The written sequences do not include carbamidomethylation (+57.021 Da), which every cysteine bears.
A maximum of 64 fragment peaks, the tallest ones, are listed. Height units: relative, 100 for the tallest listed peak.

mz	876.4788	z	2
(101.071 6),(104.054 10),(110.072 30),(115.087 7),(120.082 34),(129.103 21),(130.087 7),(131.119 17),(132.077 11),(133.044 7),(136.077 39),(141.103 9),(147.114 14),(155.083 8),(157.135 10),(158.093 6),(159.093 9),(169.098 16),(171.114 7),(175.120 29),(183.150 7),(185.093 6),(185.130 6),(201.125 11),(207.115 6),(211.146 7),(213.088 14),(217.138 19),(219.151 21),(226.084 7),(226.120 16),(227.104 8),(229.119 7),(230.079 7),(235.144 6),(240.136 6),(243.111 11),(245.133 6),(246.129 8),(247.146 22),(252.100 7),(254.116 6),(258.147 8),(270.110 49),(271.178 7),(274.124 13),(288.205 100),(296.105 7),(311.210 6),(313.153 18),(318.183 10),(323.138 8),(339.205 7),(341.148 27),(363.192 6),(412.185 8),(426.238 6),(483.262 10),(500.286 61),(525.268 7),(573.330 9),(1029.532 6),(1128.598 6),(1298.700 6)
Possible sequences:
1. DGPAIAVVSVVEDPDLR - 0.98
Elemental formula: C76H126N20O27; Calculated monoisotopic mass: 1750.9101 Da; Error: +18.8 ppm; Intensity explained: 41%; Cleavages seen: 9 of 16; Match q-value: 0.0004; Protein's organism: Clonorchis sinensis; Residues whose order the peaks leave open: D1-P3, S9-D13, P14-D15
Fragment ions:
  175.120 y_1
  288.205 y_2
  500.286 y_4
  1029.532 y_9
  1128.598 y_10
  1298.700 y_12
  270.110 b_3
  341.148 b_4
  525.268 b_6
  158.093 y_1-NH3
  271.178 y_2-NH3
  483.262 y_4-NH3
  252.100 b_3-H2O
  323.138 b_4-H2O
  313.153 a_4
  226.120 internal GPA
  339.205 internal GPAI

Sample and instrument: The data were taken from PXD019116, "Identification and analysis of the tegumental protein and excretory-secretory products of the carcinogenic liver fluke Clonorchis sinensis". Organisms in this study: Rattus norvegicus and Clonorchis sinensis. Sample conditions: time: adult stage. Digestion enzyme: trypsin. Measurements were performed with LTQ Orbitrap Elite as the instrument.